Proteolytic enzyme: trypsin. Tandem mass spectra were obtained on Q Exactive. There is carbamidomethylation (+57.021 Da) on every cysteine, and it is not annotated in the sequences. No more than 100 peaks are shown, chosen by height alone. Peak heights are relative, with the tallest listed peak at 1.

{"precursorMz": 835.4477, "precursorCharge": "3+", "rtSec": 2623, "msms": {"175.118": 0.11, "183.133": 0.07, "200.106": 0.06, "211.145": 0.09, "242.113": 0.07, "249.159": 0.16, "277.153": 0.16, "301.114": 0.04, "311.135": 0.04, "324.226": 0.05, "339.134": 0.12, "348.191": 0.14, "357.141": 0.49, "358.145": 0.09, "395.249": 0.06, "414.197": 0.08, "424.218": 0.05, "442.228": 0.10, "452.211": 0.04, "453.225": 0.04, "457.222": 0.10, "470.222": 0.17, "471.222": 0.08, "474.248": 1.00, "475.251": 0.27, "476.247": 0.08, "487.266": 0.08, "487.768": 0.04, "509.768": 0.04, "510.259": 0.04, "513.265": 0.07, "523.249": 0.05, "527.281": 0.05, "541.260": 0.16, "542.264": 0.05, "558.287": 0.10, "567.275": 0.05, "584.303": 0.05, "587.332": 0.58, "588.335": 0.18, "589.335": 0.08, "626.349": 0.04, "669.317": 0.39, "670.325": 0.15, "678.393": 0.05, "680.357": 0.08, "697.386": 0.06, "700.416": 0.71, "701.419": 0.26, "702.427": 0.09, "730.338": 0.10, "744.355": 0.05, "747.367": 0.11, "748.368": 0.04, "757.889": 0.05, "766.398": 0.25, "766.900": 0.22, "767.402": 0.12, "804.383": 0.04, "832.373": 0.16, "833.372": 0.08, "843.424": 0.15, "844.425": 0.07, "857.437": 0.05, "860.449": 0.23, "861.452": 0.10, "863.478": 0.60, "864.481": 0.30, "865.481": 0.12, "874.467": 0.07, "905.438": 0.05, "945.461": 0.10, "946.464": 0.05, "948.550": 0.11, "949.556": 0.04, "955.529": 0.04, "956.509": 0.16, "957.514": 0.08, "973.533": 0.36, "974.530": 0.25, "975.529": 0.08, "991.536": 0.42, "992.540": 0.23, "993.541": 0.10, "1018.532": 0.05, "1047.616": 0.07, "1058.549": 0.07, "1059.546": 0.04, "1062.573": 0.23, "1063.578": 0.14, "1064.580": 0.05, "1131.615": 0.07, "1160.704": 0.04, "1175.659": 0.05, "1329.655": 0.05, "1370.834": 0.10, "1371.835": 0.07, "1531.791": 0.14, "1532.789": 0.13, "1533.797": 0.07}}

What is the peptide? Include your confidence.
{"YIAVGNELIPGSDLAQYILPAMR": "near certain"}

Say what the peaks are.
y1+: 175.118
internal IP: 211.145
internal PGS: 242.113
a2+: 249.159
b2+: 277.153
internal GNE: 301.114
internal LIP: 324.226
b3+: 348.191
internal PGSD: 357.141
internal PGSD iso1: 358.145
internal GNEL: 414.197
y4-NH3+: 457.222
internal PGSDL: 470.222
internal PGSDL iso1: 471.222
y4+: 474.248
y4+ iso1: 475.251
internal LAQY: 476.247
internal PGSDLA: 541.260
internal PGSDLA iso1: 542.264
y5+: 587.332
y5+ iso1: 588.335
y5+ iso2: 589.335
y12-H2O++: 680.357
y6+: 700.416
y6+ iso1: 701.419
y6+ iso2: 702.427
b7-NH3+: 730.338
b7+: 747.367
b7+ iso1: 748.368
y14-NH3++: 757.889
y14++: 766.398
y14++ iso1: 766.900
y14++ iso2: 767.402
b8-NH3+: 843.424
b8-NH3+ iso1: 844.425
b8+: 860.449
b8+ iso1: 861.452
y7+: 863.478
y7+ iso1: 864.481
y7+ iso2: 865.481
b9-H2O+: 955.529
b9-NH3+: 956.509
b9-NH3+ iso1: 957.514
b9+: 973.533
b9+ iso1: 974.530
b9+ iso2: 975.529
y8+: 991.536
y8+ iso1: 992.540
y8+ iso2: 993.541
y9+: 1062.573
y9+ iso1: 1063.578
y9+ iso2: 1064.580
y10+: 1175.659
b13+: 1329.655
y14+: 1531.791
y14+ iso1: 1532.789
y14+ iso2: 1533.797